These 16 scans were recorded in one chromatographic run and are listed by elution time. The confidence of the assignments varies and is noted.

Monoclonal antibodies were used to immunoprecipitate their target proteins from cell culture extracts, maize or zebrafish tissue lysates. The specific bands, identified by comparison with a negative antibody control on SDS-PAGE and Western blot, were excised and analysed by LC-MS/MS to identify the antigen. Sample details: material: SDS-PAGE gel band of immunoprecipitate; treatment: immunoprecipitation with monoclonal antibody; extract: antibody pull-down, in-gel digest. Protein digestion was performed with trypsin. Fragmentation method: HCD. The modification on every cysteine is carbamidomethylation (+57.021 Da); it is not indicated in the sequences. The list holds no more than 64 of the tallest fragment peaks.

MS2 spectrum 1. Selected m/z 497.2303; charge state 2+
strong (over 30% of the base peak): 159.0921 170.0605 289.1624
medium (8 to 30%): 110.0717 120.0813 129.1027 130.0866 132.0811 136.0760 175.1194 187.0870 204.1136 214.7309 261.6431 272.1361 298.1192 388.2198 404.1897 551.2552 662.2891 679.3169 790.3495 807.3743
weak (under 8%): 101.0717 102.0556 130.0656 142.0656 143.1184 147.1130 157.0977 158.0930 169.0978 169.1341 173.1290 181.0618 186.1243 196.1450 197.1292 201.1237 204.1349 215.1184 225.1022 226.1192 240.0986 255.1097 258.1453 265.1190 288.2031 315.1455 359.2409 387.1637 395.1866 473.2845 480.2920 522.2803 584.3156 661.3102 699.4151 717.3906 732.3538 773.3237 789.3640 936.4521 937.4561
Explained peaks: 101.0717 = Imm-Q; 120.0813 = Imm-F; 158.0930 = y1-NH3; 159.0921 = Imm-W; 175.1194 = y1; 272.1361 = y2-NH3; 289.1624 = y2; 298.1192 = b2-NH3; 315.1455 = b2; 387.1637 = y3-NH3; 404.1897 = y3; 551.2552 = y4; 662.2891 = y5-NH3; 679.3169 = y5; 790.3495 = y6-NH3; 807.3743 = y6
Proposed peptide: WQQFN[Deamidated]NR (confidence 99%)

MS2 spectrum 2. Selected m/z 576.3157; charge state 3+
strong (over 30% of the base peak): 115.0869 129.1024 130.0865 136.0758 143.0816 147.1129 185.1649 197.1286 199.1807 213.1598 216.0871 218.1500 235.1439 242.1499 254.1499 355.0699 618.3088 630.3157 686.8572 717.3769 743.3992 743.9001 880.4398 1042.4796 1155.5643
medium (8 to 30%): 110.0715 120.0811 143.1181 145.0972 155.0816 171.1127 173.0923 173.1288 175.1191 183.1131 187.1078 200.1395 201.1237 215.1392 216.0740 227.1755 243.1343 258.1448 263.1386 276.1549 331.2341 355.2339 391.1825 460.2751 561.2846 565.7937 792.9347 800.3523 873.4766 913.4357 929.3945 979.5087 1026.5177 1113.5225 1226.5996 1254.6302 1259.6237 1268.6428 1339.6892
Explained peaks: 115.0869 = a2; 129.1024 = y1-H2O; 130.0865 = y1-NH3; 143.0816 = b2; 147.1129 = y1; 200.1395 = y2-H2O; 201.1237 = y2-NH3; 218.1500 = y2; 242.1499 = b3; 331.2341 = y3; 355.2339 = b4; 460.2751 = y4; 565.7937 = y9++; 630.3157 = y10++; 686.8572 = y11++; 717.3769 = y6; 743.3992 = y12++; 743.9001 = y12++ M+1; 792.9347 = y13++; 873.4766 = y7; 1259.6237 = y10
Proposed peptide: AAVLLEQERQ[Deamidated]QEIAK (confidence 50%); else AAVLLEQERQQ[Deamidated]EIAK (confidence 45%)

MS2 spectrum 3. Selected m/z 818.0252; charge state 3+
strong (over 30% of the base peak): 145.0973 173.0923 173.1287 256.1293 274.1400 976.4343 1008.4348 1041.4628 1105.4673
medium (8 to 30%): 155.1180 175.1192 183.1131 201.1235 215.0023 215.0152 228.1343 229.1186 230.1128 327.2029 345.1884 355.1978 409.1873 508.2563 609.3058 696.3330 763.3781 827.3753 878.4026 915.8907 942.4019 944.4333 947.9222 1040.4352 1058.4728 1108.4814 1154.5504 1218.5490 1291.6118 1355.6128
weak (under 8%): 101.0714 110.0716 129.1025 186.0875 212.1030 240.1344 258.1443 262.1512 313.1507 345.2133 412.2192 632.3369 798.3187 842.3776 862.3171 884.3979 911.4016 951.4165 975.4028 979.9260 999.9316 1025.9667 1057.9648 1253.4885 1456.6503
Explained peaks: 110.0716 = Imm-H; 145.0973 = a2; 173.0923 = b2; 173.1287 = int(TV-CO); 175.1192 = y1; 183.1131 = int(TV-H2O); 186.0875 = int(GGA); 201.1235 = int(TV); 240.1344 = int(TVG-H2O); 256.1293 = b3-H2O; 258.1443 = int(TVG); 262.1512 = y2; 274.1400 = b3; 345.1884 = y3-CH4SO; 355.1978 = b4-H2O; 409.1873 = y3; 412.2192 = b5-H2O; 508.2563 = y4; 609.3058 = y5; 632.3369 = y6-CH4SO; 696.3330 = y6; 763.3781 = y7-CH4SO; 827.3753 = y7; 878.4026 = y8-CH4SO; 942.4019 = y8; 1008.4348 = y19-CH4SO++; 1040.4352 = y19++; 1041.4628 = y9-CH4SO; 1105.4673 = y9; 1154.5504 = y10-CH4SO; 1218.5490 = y10; 1291.6118 = y11-CH4SO; 1355.6128 = y11; 1456.6503 = y12
Proposed peptide: TATVGGAM[Dioxidation]MGSTHIYDMSTVM[Oxidation]SR (confidence 45%); else TATVGGAMM[Dioxidation]GSTHIYDMSTVM[Oxidation]SR (confidence 40%)

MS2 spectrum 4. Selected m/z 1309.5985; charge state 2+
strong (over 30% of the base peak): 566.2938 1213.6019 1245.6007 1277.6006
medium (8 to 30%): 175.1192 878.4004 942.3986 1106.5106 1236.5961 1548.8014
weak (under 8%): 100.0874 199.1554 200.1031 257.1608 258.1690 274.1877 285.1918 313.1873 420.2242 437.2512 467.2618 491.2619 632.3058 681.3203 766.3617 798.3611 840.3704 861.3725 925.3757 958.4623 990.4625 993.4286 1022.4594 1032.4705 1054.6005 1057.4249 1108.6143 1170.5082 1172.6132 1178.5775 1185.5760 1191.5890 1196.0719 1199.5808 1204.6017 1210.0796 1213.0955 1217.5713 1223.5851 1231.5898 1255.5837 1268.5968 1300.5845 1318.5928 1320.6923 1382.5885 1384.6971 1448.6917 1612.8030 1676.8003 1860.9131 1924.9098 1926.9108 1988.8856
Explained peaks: 175.1192 = y1; 200.1031 = b3; 257.1608 = y2-NH3; 274.1877 = y2; 285.1918 = a4; 313.1873 = b4; 420.2242 = y3-NH3; 437.2512 = y3; 467.2618 = b6-H2O; 566.2938 = y4; 681.3203 = y5; 878.4004 = y7-CH4SO; 925.3757 = y7-NH3; 942.3986 = y7; 993.4286 = y8-CH4SO; 1057.4249 = y8; 1106.5106 = y9-CH4SO; 1170.5082 = y9; 1277.6006 = precursor-CH4SO++; 1300.5845 = precursor-H2O++; 1318.5928 = y11-CH4SO; 1382.5885 = y11; 1448.6917 = b14; 1676.8003 = b16
Proposed peptide: AAGLATM[Dioxidation]ISTMRPDIDNM[Oxidation]DEYVR (confidence 65%); else AAGLATMISTM[Dioxidation]RPDIDNM[Oxidation]DEYVR (confidence 20%)

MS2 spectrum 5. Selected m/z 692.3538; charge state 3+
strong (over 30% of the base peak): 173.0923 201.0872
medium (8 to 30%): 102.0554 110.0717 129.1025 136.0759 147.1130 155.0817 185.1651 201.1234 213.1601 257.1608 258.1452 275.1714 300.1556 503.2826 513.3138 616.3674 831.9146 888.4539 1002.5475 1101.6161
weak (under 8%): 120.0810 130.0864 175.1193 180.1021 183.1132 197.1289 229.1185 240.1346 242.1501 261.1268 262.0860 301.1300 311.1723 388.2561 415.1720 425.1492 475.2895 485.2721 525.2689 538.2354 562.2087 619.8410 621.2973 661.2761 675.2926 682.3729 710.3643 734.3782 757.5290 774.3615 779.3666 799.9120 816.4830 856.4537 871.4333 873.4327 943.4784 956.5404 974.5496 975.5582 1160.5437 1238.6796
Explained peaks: 102.0554 = Imm-E; 110.0717 = Imm-H; 129.1025 = y1-H2O; 130.0864 = y1-NH3; 136.0759 = Imm-Y; 147.1130 = y1; 173.0923 = a2; 183.1132 = int(TV-H2O); 185.1651 = int(VI-CO); 201.0872 = b2; 201.1234 = int(TV); 213.1601 = int(VI); 229.1185 = int(EV); 242.1501 = int(LQ); 257.1608 = y2-H2O; 258.1452 = y2-NH3; 261.1268 = int(IM[Oxidation]); 262.0860 = int(M[Oxidation]N); 275.1714 = y2; 300.1556 = b3; 301.1300 = int(YH); 388.2561 = y3; 415.1720 = int(NYH); 425.1492 = int(M[Oxidation]NY); 485.2721 = y4-H2O; 503.2826 = y4; 538.2354 = int(IM[Oxidation]NY); 562.2087 = int(M[Oxidation]NYH); 616.3674 = y5; 619.8410 = y11++; 799.9120 = y14-CH4SO++; 816.4830 = y7; 831.9146 = y14++; 856.4537 = y15-CH4SO++; 888.4539 = y15++; 1002.5475 = y9; 1101.6161 = y10; 1238.6796 = y11
Proposed peptide: AEVIM[Oxidation]NYHVGETVLS[Formyl]LQK (confidence 90%)

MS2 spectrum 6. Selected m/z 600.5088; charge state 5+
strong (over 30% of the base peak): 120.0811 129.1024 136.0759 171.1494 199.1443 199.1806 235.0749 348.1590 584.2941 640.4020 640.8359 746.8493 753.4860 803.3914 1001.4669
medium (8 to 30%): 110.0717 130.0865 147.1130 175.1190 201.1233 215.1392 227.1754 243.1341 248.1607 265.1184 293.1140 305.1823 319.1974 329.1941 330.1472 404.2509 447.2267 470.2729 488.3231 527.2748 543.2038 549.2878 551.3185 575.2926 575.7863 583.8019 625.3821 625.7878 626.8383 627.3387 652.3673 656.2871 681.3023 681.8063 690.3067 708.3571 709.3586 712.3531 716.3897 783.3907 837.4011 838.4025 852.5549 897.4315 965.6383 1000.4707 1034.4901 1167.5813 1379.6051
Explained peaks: 110.0717 = Imm-H; 120.0811 = Imm-F; 129.1024 = y1-H2O; 130.0865 = y1-NH3; 136.0759 = Imm-Y; 147.1130 = y1; 199.1806 = int(LI-CO); 215.1392 = int(IE-CO); 227.1754 = int(LI); 243.1341 = int(IE); 248.1607 = y2; 265.1184 = int(YT); 319.1974 = y3; 488.3231 = b4; 527.2748 = b9++; 543.2038 = int(PESN[Deamidated]N); 549.2878 = y5; 575.2926 = b10-H2O++; 584.2941 = b10++; 625.3821 = b5; 625.7878 = y11++; 640.8359 = b11++; 656.2871 = int(PESN[Deamidated]NL); 681.3023 = y12-H2O++; 681.8063 = y12-H2O++ M+1; 690.3067 = y12++; 712.3531 = y6; 746.8493 = y13++; 783.3907 = y7; 803.3914 = y14++; 897.4315 = y8; 1034.4901 = y9; 1167.5813 = b10; 1379.6051 = y12
Proposed peptide: KFVIHPESN[Deamidated]NLIIIETDHNAYTEATK (confidence 70%); else KFVIHPESNN[Deamidated]LIIIETDHNAYTEATK (confidence 25%)

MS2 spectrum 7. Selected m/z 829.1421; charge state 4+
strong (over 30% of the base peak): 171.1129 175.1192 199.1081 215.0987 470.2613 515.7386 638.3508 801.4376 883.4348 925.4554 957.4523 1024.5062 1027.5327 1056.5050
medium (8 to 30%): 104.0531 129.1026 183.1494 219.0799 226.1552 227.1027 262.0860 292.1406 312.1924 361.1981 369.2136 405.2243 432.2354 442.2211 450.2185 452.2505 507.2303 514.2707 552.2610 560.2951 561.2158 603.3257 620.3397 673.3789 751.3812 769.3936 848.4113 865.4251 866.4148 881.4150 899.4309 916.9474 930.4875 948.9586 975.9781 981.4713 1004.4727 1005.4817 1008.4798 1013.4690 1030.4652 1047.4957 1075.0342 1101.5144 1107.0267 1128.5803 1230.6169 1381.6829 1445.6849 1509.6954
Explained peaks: 104.0531 = Imm-M; 171.1129 = a2; 175.1192 = y1; 199.1081 = b2; 219.0799 = int(M[Oxidation]A); 227.1027 = int(PE); 262.0860 = int(NM[Oxidation]); 292.1406 = int(PGH); 312.1924 = b3; 361.1981 = y2; 369.2136 = b4; 405.2243 = int(PGHI); 432.2354 = y3; 452.2505 = b5-H2O; 470.2613 = b5; 514.2707 = y8++; 560.2951 = y4; 561.2158 = int(PAMNM[Oxidation]); 603.3257 = int(PTPGHI); 620.3397 = b7-H2O; 638.3508 = b7; 673.3789 = y5; 751.3812 = b8-H2O; 769.3936 = b8; 801.4376 = y6; 865.4251 = b9-H2O; 866.4148 = b9-NH3; 883.4348 = b9; 930.4875 = y7; 957.4523 = y16++; 1027.5327 = y8; 1030.4652 = b10; 1047.4957 = y18-H2O++; 1056.5050 = y18++; 1101.5144 = b11; 1107.0267 = y19++; 1128.5803 = y9; 1509.6954 = y12
Proposed peptide: TPIGTPAMNM[Oxidation]ATPTPGHIMSM[Dioxidation]TPEQLQAWR (confidence 40%); else TPIGTPAMNM[Oxidation]ATPTPGHIM[Dioxidation]SMTPEQLQAWR (confidence 25%); else TPLGTPAMNM[Oxidation]ATPTPGHLM[Dioxidation]SMTPEQLQAWR (confidence 25%)

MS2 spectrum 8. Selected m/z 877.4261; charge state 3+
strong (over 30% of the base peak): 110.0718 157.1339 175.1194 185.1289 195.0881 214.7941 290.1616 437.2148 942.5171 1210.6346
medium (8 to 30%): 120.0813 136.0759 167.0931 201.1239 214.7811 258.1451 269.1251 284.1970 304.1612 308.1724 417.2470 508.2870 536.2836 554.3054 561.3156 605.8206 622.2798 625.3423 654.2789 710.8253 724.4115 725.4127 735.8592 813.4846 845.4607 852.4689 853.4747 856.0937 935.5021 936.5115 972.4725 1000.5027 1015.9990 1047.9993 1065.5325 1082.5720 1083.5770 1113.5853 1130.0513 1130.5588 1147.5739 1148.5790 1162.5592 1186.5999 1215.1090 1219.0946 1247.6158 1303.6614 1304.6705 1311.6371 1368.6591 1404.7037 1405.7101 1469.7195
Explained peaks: 110.0718 = Imm-H; 167.0931 = a2; 175.1194 = y1; 195.0881 = b2; 201.1239 = int(TV); 258.1451 = int(AVS); 269.1251 = int(PGN); 290.1616 = b3-H2O; 308.1724 = b3; 437.2148 = b4; 508.2870 = a5; 536.2836 = b5; 561.3156 = y4; 605.8206 = y11++; 654.2789 = b12++; 710.8253 = b13++; 845.4607 = y7; 856.0937 = precursor-CH4SO+++; 942.5171 = y8; 1015.9990 = y19-CH4SO++; 1047.9993 = y19++; 1113.5853 = y10; 1210.6346 = y11
Proposed peptide: HGLEVSEM[Oxidation]AVSELPGNPNAVWTVR with a sodium ion in place of a proton (+21.982 Da); the site is not settled (confidence 40%)

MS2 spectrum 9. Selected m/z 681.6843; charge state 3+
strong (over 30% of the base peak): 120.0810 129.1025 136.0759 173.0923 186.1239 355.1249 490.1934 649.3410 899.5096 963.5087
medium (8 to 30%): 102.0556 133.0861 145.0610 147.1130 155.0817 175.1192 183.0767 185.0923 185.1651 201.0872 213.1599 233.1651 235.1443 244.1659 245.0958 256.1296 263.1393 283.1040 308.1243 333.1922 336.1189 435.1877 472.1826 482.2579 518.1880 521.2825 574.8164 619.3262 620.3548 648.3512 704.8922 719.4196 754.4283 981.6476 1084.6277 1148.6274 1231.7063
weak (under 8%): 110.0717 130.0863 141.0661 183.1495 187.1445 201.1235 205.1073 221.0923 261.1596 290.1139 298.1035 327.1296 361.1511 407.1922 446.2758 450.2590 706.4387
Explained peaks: 102.0556 = a1; 120.0810 = Imm-F; 136.0759 = Imm-Y; 173.0923 = a2; 175.1192 = y1; 183.0767 = b2-H2O; 201.0872 = b2; 298.1035 = b3-H2O; 333.1922 = int(FGK); 336.1189 = int(N[Deamidated]GY); 355.1249 = b4-H2O; 435.1877 = int(N[Deamidated]GYV); 446.2758 = int(LFGK); 450.2590 = y8-CH4SO++; 482.2579 = y8++; 518.1880 = b5-H2O; 521.2825 = y4; 574.8164 = y10++; 620.3548 = y5; 648.3512 = y11++; 704.8922 = y12++; 719.4196 = y6; 754.4283 = y13++; 899.5096 = y8-CH4SO; 963.5087 = y8; 1084.6277 = y10-CH4SO; 1148.6274 = y10
Proposed peptide: EAN[Deamidated]GYVLFGKPM[Oxidation]VVQFAR (confidence 90%)

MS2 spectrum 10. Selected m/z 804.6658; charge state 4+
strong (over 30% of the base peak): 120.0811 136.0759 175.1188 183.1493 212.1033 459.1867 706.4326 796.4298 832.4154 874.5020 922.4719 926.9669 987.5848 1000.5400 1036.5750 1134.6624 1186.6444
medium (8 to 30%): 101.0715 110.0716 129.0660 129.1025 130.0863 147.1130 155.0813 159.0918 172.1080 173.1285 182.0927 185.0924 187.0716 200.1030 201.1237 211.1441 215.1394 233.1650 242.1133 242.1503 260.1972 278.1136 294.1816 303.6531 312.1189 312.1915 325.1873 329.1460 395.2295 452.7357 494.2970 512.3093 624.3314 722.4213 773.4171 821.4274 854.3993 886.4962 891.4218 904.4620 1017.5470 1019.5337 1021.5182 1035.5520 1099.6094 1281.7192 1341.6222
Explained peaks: 101.0715 = Imm-Q; 110.0716 = Imm-H; 129.1025 = y1-H2O; 130.0863 = y1-NH3; 147.1130 = y1; 294.1816 = int(PLT-H2O); 312.1915 = int(PLT); 452.7357 = b8-H2O++; 512.3093 = int(PLTTV); 821.4274 = b7; 832.4154 = y9; 904.4620 = b8-H2O; 922.4719 = b8; 926.9669 = y19++; 1017.5470 = b9-H2O; 1035.5520 = b9; 1341.6222 = y14
Proposed peptide: NQQLHTVTLQTVPLTTVIASTDPSAGTGSQK with a sodium ion in place of a proton (+21.982 Da); the site is not settled (confidence 40%)

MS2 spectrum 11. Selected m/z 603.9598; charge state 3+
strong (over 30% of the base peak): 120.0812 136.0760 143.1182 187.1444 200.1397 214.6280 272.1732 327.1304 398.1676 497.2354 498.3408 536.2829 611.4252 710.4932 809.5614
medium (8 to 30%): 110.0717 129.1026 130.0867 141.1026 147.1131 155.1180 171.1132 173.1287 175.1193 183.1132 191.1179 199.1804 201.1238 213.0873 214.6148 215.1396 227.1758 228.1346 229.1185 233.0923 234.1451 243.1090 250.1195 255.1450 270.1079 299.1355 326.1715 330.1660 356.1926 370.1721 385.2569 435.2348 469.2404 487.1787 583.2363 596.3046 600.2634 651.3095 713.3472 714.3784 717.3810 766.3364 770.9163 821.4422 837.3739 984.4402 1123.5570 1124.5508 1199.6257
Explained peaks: 120.0812 = Imm-F; 136.0760 = Imm-Y; 175.1193 = y1; 255.1450 = y2-NH3; 272.1732 = y2; 435.2348 = y3; 487.1787 = b4; 536.2829 = y4; 583.2363 = b5-NH3; 600.2634 = b5; 651.3095 = y5; 713.3472 = b6; 717.3810 = y12-H2O++; 766.3364 = y6; 837.3739 = y7; 984.4402 = y8
Proposed peptide: NEN[Deamidated]QLIIFADDTYPR (confidence 50%); else N[Deamidated]ENQLIIFADDTYPR (confidence 40%); else NENQ[Deamidated]LIIFADDTYPR (confidence 5%)

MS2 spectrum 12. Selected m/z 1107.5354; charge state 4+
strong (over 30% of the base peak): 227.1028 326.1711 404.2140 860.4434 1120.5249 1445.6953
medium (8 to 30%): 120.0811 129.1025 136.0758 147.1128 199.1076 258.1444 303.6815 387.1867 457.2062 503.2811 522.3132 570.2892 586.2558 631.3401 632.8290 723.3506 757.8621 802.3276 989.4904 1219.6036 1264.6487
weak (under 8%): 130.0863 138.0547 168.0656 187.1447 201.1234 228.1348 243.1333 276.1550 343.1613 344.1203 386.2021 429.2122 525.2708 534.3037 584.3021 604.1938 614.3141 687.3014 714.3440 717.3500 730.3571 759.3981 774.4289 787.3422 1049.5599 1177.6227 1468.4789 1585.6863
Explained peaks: 120.0811 = Imm-F; 129.1025 = y1-H2O; 130.0863 = y1-NH3; 147.1128 = y1; 199.1076 = int(PE-CO); 201.1234 = int(VT); 227.1028 = int(PE); 228.1348 = b2; 258.1444 = y2-H2O; 276.1550 = y2; 326.1711 = int(PEV); 343.1613 = b3; 344.1203 = int(NN[Deamidated]N); 386.2021 = y3-H2O; 387.1867 = y3-NH3; 404.2140 = y3; 429.2122 = a4; 457.2062 = b4; 503.2811 = y4; 534.3037 = int(PVTHV); 570.2892 = b5; 586.2558 = int(PEVME); 604.1938 = int(PEDDM[Oxidation]); 614.3141 = y5-NH3; 631.3401 = y5; 687.3014 = int(PEVMET); 714.3440 = y12-H2O++; 717.3500 = b6; 723.3506 = y12++; 759.3981 = y6; 860.4434 = y7; 989.4904 = y8; 1120.5249 = y9; 1219.6036 = y10; 1445.6953 = y12
Proposed peptide: INN[Deamidated]NIFSSPEDDM[Oxidation]VVAPVTHVSVTLDGIPEVMETQQVQEK (confidence 70%); else IN[Deamidated]NNIFSSPEDDM[Oxidation]VVAPVTHVSVTLDGIPEVMETQQVQEK (confidence 10%); else INNN[Deamidated]IFSSPEDDM[Oxidation]VVAPVTHVSVTLDGIPEVMETQQVQEK (confidence 5%)

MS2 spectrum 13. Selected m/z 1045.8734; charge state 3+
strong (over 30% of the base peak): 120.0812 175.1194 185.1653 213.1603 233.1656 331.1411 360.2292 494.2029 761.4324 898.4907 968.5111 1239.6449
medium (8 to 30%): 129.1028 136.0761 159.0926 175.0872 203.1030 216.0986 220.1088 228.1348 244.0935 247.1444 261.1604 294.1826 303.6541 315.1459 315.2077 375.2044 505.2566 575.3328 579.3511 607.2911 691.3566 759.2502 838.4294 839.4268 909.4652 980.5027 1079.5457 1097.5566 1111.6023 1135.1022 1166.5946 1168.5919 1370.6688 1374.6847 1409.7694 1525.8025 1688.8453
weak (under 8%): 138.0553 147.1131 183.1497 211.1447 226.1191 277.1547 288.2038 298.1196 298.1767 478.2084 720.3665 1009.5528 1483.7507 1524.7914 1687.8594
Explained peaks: 120.0812 = Imm-F; 136.0761 = Imm-Y; 159.0926 = Imm-W; 175.1194 = y1; 185.1653 = a2; 213.1603 = b2; 216.0986 = int(NT); 228.1348 = int(LN); 233.1656 = int(FL-CO); 247.1444 = int(VF); 261.1604 = int(FL); 288.2038 = y2; 298.1767 = int(PSI); 360.2292 = b3; 375.2044 = int(FLN); 575.3328 = y4; 761.4324 = y6; 898.4907 = y7; 1111.6023 = y9; 1166.5946 = y20++; 1409.7694 = y12; 1524.7914 = y13; 1525.8025 = y13 M+1; 1687.8594 = y14
Proposed peptide: IVFLNTDPSIVM[Oxidation]TYDAVQNVHSVWTLR as its M+1 isotope (confidence 98%)

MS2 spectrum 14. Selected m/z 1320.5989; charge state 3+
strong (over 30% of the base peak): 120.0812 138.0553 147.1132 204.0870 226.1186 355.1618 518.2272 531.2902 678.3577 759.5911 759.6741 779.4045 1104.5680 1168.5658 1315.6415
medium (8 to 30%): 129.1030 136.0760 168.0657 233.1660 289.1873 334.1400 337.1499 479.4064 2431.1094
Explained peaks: 120.0812 = Imm-F; 129.1030 = y1-H2O; 136.0760 = Imm-Y; 147.1132 = y1; 226.1186 = int(QP); 233.1660 = a2; 289.1873 = y3; 334.1400 = int(FGE); 337.1499 = int(PQE-H2O); 355.1618 = int(PQE); 518.2272 = int(PQEY); 531.2902 = y5; 678.3577 = y6; 779.4045 = y7; 1104.5680 = y10-CH4SO; 1168.5658 = y10; 1315.6415 = y11
Proposed peptide: IFGEFSSSSFGDFQTVFDQPQEYFM[Oxidation]ELTFNQAAK as its M+1 isotope (confidence 60%)

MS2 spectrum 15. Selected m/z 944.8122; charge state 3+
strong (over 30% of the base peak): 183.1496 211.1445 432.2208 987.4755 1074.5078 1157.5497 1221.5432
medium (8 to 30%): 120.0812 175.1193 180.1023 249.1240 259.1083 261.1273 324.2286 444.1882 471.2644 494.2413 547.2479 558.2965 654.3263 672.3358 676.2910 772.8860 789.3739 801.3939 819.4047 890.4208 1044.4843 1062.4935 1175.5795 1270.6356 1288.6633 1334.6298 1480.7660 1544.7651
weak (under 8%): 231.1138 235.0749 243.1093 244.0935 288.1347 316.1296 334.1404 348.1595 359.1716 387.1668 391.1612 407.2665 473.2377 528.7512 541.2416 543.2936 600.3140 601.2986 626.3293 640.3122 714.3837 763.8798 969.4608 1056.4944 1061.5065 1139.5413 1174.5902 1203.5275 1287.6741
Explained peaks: 120.0812 = Imm-F; 175.1193 = y1; 183.1496 = int(PL-CO); 211.1445 = int(PL); 235.0749 = int(M[Oxidation]S); 244.0935 = int(N[Deamidated]Q); 249.1240 = a2; 259.1083 = b2-H2O; 261.1273 = int(LM[Oxidation]); 316.1296 = b3-H2O; 324.2286 = int(ILP); 334.1404 = b3; 348.1595 = int(LM[Oxidation]S); 387.1668 = b4-H2O; 391.1612 = int(FN[Deamidated]Q); 432.2208 = y3; 444.1882 = b5-H2O; 471.2644 = int(PLLM[Oxidation]); 473.2377 = int(PLFN[Deamidated]); 494.2413 = y8++; 528.7512 = y9-H2O++; 541.2416 = b6-H2O; 547.2479 = y4; 558.2965 = int(PLLM[Oxidation]S); 601.2986 = int(PLFN[Deamidated]Q); 654.3263 = b7-H2O; 672.3358 = b7; 676.2910 = y5; 714.3837 = int(PLFN[Deamidated]QI); 763.8798 = y13-H2O++; 772.8860 = y13++; 789.3739 = y6; 801.3939 = b8-H2O; 819.4047 = b8; 890.4208 = y7; 969.4608 = y8-H2O; 987.4755 = y8; 1044.4843 = b10-H2O; 1056.4944 = y9-H2O; 1062.4935 = b10; 1074.5078 = y9; 1157.5497 = y10-CH4SO; 1175.5795 = b11; 1203.5275 = y10-H2O; 1221.5432 = y10; 1270.6356 = y11-CH4SO; 1288.6633 = b12; 1334.6298 = y11; 1480.7660 = y13-CH4SO; 1544.7651 = y13
Proposed peptide: EFGAGPLFN[Deamidated]QILPLLM[Oxidation]SPTLEDQER (confidence 70%); else EFGAGPLFNQ[Deamidated]ILPLLM[Oxidation]SPTLEDQER (confidence 20%); else EFGAGPLFNQILPLLM[Oxidation]SPTLEDQER as its M+1 isotope (confidence 10%)

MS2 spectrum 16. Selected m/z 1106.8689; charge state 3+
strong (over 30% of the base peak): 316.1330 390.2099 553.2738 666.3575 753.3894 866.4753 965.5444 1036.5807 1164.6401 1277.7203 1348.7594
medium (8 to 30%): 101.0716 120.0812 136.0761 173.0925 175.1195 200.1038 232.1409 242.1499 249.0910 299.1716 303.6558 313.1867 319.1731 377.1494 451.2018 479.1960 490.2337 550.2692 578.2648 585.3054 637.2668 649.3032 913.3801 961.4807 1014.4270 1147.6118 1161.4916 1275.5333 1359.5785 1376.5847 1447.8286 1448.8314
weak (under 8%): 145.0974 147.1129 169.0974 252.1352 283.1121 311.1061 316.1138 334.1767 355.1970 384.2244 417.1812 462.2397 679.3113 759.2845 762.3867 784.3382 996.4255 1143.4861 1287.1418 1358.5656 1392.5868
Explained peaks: 101.0716 = Imm-Q; 120.0812 = Imm-F; 136.0761 = Imm-Y; 169.0974 = int(PA); 175.1195 = y1; 200.1038 = int(QA); 232.1409 = y2; 242.1499 = int(QI); 249.0910 = b2; 299.1716 = int(QAV); 313.1867 = int(IQA); 319.1731 = y3; 377.1494 = b3; 390.2099 = y4; 462.2397 = a4; 490.2337 = b4; 553.2738 = y5; 649.3032 = int(PAMYVS); 666.3575 = y6; 753.3894 = y7; 866.4753 = y8; 965.5444 = y9; 1036.5807 = y10; 1147.6118 = y11-NH3; 1164.6401 = y11; 1277.7203 = y12
Proposed peptide: M[Oxidation]TQIMFETFSCPAMYVSIQAVLSLYASGR as its M+1 isotope (confidence 90%)